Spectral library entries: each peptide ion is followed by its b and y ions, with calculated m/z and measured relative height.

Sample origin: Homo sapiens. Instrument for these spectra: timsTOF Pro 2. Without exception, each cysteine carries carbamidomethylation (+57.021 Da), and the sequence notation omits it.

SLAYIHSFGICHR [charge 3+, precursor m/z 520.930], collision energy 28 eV
272.160 355 b3
312.178 557 y2
438.711 583 y7^2
507.240 711 y8^2
545.290 369 b10^2
563.782 838 y9^2
642.314 758 y5
645.314 623 y10^2
680.833 778 y11^2
685.367 154 b6
789.382 402 y6
876.414 999 y7
976.489 241 b9
1013.473 670 y8
1126.557 295 y9

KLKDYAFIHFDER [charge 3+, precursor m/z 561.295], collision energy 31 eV
242.186 516 b2
304.162 599 y2
352.162 683 y5^2
360.208 741 b6^2
370.281 825 b3
419.188 400 y3
485.308 400 b4
558.814 451 b9^2
566.257 999 y4
599.288 716 y9^2
632.348 77 b10^2
648.372 258 b5
656.801 554 y10^2
689.861 889 b11^2
703.316 593 y5
719.409 483 b6
777.391 586 y12^2
816.400 193 y6
866.477 503 b7
963.468 348 y7
979.561 419 b8
1034.505 277 y8

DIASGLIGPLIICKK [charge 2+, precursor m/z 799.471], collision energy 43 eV
229.118 596 b2
275.208 408 y2
300.155 811 b3
387.187 272 b4
435.238 638 y3
444.209 340 b5
548.323 282 y4
557.293 350 b6
661.407 230 y5
670.377 366 b7
727.398 445 b8
774.491 267 y6
871.543 999 y7
928.565 549 y8
937.535 63 b10
1041.649 654 y9
1154.733 225 y10
1211.754 230 y11
1298.786 288 y12

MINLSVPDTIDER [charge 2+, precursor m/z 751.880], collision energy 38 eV
245.132 136 b2
359.175 452 b3
472.259 408 b4
532.273 246 y4
559.291 169 b5
633.320 198 y5
658.359 121 b6
748.347 400 y6
845.400 999 y7
944.468 371 y8
1031.500 180 y9
1144.584 143 y10
1258.627 165 y11

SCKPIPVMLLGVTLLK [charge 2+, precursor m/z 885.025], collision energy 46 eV
376.165 655 b3
586.302 921 b5
856.587 431 y8
1026.547 327 b9
1183.748 999 y11
1196.653 508 b11
1296.832 698 y12
1393.885 500 y13
1509.853 577 b14

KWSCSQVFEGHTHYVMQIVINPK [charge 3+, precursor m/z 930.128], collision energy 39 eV
358.208 833 y3
570.361 308 y5
671.371 758 y11^2
721.895 682 y12^2
724.325 824 b12^2
790.424 749 y13^2
792.854 999 b13^2
811.504 466 y7
818.935 616 y14^2
874.386 491 b14^2
876.403 541 b7
923.920 616 b15^2
1041.613 216 y9
1110.012 682 b18^2
1159.546 366 b19^2
1237.601 391 y21^2
1330.641 391 y22^2

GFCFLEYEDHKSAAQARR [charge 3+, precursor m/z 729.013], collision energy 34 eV
365.128 372 b3
512.792 999 y9^2
570.305 545 y10^2
625.280 141 b5
634.826 540 y11^2
716.358 204 y12^2
754.323 295 b6
780.879 318 y13^2
837.421 268 y14^2
910.956 331 y15^2
917.386 272 b7
990.971 54 y16^2
1046.429 223 b8